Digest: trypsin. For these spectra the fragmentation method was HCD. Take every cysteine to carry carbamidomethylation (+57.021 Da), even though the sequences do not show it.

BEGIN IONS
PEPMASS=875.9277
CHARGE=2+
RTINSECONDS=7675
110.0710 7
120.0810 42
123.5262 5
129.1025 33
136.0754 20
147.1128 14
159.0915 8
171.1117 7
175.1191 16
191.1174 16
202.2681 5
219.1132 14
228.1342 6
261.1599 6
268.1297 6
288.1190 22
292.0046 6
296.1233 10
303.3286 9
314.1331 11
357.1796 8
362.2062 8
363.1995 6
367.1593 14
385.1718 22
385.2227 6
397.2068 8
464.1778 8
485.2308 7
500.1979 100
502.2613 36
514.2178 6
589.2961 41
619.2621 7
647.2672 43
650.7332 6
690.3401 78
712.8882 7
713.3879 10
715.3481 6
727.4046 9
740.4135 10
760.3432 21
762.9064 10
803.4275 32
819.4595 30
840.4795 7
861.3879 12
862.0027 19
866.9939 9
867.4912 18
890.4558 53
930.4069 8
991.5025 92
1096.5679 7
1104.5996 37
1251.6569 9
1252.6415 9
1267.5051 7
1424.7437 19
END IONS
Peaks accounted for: 175.12 -> y1 +R, 502.26 -> y4 +PTE, 589.30 -> y5 +S, 690.34 -> y6 +T, 803.43 -> y7 +I, 890.46 -> y8 +S, 991.50 -> y9 +T, 1104.60 -> y10 +L, 1251.66 -> y11 +F, 314.13 -> b3 +[Gln->pyro-Glu]-QTT, 385.17 -> b4 +A, 500.20 -> b5 +D, 647.27 -> b6 +F, 760.34 -> b7 +L, 485.23 -> y4-NH3, 296.12 -> b3-H2O, 367.16 -> b4-H2O, 261.16 -> int. FL, 288.12 -> int. TAD, 362.21 -> int. FLT, 120.08 -> imm. F
Match: [Gln->pyro-Glu]-QTTADFLTSITSPTER
Chance of being right: 0.99
Modified residues: cyclisation to pyroglutamate on the N-terminus
Formula: C75H119N19O29
Backbone bonds with an ion: 11 of 15
Neutral mass: 1749.841 Da
Order taken from the database: Q1-T3, P13-E15